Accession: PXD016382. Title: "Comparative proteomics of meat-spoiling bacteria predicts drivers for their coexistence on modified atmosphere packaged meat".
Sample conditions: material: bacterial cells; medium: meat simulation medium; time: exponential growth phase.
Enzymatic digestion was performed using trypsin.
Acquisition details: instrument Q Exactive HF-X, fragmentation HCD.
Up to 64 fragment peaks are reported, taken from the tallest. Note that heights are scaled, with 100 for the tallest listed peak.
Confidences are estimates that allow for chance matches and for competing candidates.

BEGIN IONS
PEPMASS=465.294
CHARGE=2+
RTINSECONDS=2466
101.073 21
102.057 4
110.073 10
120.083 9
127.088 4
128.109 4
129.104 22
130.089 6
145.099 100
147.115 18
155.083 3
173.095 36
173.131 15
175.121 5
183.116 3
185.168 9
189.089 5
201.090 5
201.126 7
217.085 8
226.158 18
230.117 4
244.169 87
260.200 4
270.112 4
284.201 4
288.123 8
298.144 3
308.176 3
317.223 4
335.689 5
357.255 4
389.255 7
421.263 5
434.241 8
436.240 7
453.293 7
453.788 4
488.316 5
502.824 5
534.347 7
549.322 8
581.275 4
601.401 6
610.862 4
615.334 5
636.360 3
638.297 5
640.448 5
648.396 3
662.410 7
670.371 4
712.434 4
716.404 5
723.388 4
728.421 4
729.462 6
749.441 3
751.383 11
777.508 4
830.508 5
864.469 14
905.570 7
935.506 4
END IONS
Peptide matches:
- VTQIVELK - 0.90
Molecular formula: C42H76N10O13; Intensity explained: 21%; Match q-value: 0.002; Source protein: ABC transporter ATP-binding protein (fhuC, A0A1D2LKN1); Protein's organism: Brochothrix thermosphacta; Measured neutral mass: 928.573 Da
Peak labels:
y1: 147.12
y2: 260.20
y4: 488.32
y5: 601.40
y6: 729.46
y7: 830.51
b2: 201.13
y1-H2O: 129.10
y1-NH3: 130.09
y6-NH3: 712.43
b2-H2O: 183.12
a2: 173.13
imm. Q: 101.07
imm. E: 102.06